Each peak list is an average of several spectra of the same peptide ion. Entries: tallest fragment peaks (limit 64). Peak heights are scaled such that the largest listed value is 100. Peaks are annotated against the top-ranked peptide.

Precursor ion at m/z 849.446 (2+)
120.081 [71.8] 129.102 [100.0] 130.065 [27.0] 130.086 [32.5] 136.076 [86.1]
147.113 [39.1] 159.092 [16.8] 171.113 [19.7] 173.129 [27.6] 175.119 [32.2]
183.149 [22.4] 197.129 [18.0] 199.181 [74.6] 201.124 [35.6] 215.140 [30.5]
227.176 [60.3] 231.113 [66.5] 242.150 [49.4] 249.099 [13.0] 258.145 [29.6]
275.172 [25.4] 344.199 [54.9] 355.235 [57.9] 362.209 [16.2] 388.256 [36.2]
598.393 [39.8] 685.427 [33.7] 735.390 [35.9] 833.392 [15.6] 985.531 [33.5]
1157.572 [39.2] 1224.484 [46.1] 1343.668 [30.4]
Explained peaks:
ion	m/z
y1-H2O	129.102
y1-NH3	130.086
y1	147.113
imm(W)	159.092
a2	199.181
b2	227.176
int. LQ	242.150
y2-NH3	258.145
y2	275.172
b3	355.235
y3	388.256
y5	598.393
y6	685.427
y9	985.531
y11	1157.572
y12	1343.668
First choice: ILQWGDGQDSPILQK, confident, 99%
Formula: C76H120N20O24
Calculated monoisotopic mass: 1696.8784 Da
Backbone bonds with an ion: 9 of 14
Species: Escherichia coli
Order not fixed by the main ion series: G5-D6, G7-D9, P11-I12

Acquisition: Species sampled: Escherichia coli. Fragmentation type: HCD.